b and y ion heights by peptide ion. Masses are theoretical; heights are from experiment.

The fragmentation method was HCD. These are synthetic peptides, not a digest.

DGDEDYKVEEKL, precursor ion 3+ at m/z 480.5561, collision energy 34
132.102; 64 y1
173.056; 100 b2
260.197; 62 y2
288.083; 36 b3
373.226; 17 y6^2
417.125; 29 b4
454.758; 54 y7^2
512.271; 39 y8^2
518.282; 77 y4
532.152; 30 b5
576.793; 34 y9^2
617.350; 77 y5
634.306; 26 y10^2
662.817; 47 y11^2
745.445; 27 y6
908.509; 16 y7

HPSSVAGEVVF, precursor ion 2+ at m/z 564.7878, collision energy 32
166.086; 81 y1
235.119; 18 b2
265.155; 22 y2
290.148; 2 b6^2
318.659; 3 b7^2
383.180; 7 b8^2
432.714; 1 b9^2
482.248; 1 b10^2
508.251; 7 b5
579.289; 12 b6
636.310; 15 b7
765.353; 100 b8
864.421; 74 b9
963.489; 11 b10

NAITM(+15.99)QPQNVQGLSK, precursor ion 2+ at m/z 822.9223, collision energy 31
147.113; 4 y1
186.087; 40 b2
234.145; 17 y2
299.171; 33 b3
347.229; 3 y3
400.219; 9 b4
404.250; 20 y4
485.769; 3 y9^2
532.309; 18 y5
547.254; 4 b5
549.799; 1 y10^2
623.316; 2 y11^2
631.377; 7 y6
673.840; 4 y12^2
675.313; 6 b6
730.382; 2 y13^2
745.420; 10 y7
873.479; 3 y8
900.424; 1 b8
970.532; 100 y9
1014.467; 1 b9
1098.590; 12 y10
1113.536; 3 b10
1245.626; 11 y11
1346.673; 21 y12
1459.757; 1 y13

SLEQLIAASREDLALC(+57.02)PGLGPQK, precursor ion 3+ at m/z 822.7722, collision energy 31
147.113; 6 y1
201.123; 39 b2
275.171; 1 y2
330.166; 16 b3
348.706; 8 y7^2
372.224; 21 y3
428.721; 8 y8^2
429.246; 43 y4
458.225; 19 b4
535.304; 1 b10^2
542.330; 7 y5
571.309; 23 b5
599.351; 10 y6
657.338; 5 b12^2
684.393; 6 b6
696.404; 100 y7
713.880; 3 b13^2
749.399; 2 b14^2
755.430; 3 b7
777.409; 5 y14^2
820.925; 16 y15^2
826.467; 1 b8
856.435; 79 y8
856.443; 79 y16^2
891.962; 80 y17^2
948.504; 85 y18^2
969.519; 18 y9
1005.046; 41 y19^2
1040.556; 21 y10
1069.075; 21 y20^2
1133.597; 20 y21^2
1153.640; 10 y11
1268.667; 3 y12
1313.670; 11 b12
1426.754; 3 b13
1497.791; 7 b14
1553.810; 1 y14
1610.875; 3 b15
1770.906; 1 b16

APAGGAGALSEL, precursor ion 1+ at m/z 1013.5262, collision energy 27
169.097; 6 b2
240.134; 2 b3
261.145; 1 y2
297.156; 3 b4
348.177; 5 y3
354.177; 24 b5
425.214; 41 b6
461.261; 5 y4
482.236; 48 b7
532.298; 2 y5
553.273; 90 b8
589.319; 5 y6
660.356; 7 y7
666.357; 100 b9
717.378; 9 y8
753.389; 28 b10
774.399; 18 y9
845.436; 7 y10
882.432; 46 b11
942.489; 21 y11

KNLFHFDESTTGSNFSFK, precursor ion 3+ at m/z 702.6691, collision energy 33
147.113; 35 y1
243.145; 5 b2
294.181; 26 y2
320.682; 11 b5^2
356.229; 7 b3
381.213; 41 y3
394.216; 3 b6^2
451.730; 36 b7^2
503.298; 16 b4
516.251; 26 b8^2
528.282; 27 y4
559.767; 16 b9^2
610.291; 7 b10^2
640.357; 48 b5
642.325; 17 y5
729.357; 30 y6
786.378; 100 y7
789.863; 4 b14^2
802.355; 11 y14^2
887.426; 82 y8
902.452; 12 b7
932.431; 6 y16^2
988.473; 34 y9
989.453; 15 y17^2
1031.495; 14 b8
1075.505; 28 y10
1118.526; 7 b9
1204.548; 10 y11
1219.574; 4 b10
1319.575; 19 y12
1466.643; 12 y13

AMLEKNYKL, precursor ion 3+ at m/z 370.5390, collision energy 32
132.102; 85 y1
203.085; 48 b2
260.197; 75 y2
333.203; 24 y5^2
397.724; 30 y6^2
423.260; 45 y3
454.266; 50 y7^2
537.303; 50 y4
665.398; 100 y5
794.441; 86 y6
907.525; 19 y7

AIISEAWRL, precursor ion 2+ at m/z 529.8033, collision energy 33
132.102; 1 y1
185.128; 32 b2
288.203; 4 y2
298.213; 4 b3
381.201; 1 y6^2
385.245; 1 b4
437.743; 1 y7^2
474.282; 8 y3
545.319; 21 y4
674.362; 22 y5
761.394; 100 y6
874.478; 73 y7
987.562; 1 y8

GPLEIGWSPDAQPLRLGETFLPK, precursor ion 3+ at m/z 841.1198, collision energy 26
147.113; 1 y1
155.081; 11 b2
244.166; 24 y2
268.166; 12 b3
357.250; 3 y3
397.208; 25 b4
504.318; 1 y4
510.292; 16 b5
567.314; 9 b6
605.366; 2 y5
635.880; 2 y11^2
735.427; 11 y13^2
753.393; 6 b7
791.430; 2 y7
792.941; 1 y14^2
809.423; 1 b15^2
840.425; 4 b8
841.467; 94 y15^2
884.983; 39 y16^2
904.514; 2 y8
978.023; 31 y17^2
1006.534; 100 y18^2
1052.505; 1 b10
1063.076; 43 y19^2
1083.055; 1 b20^2
1127.597; 15 y20^2
1139.597; 2 b21^2
1184.139; 5 y21^2
1270.752; 1 y11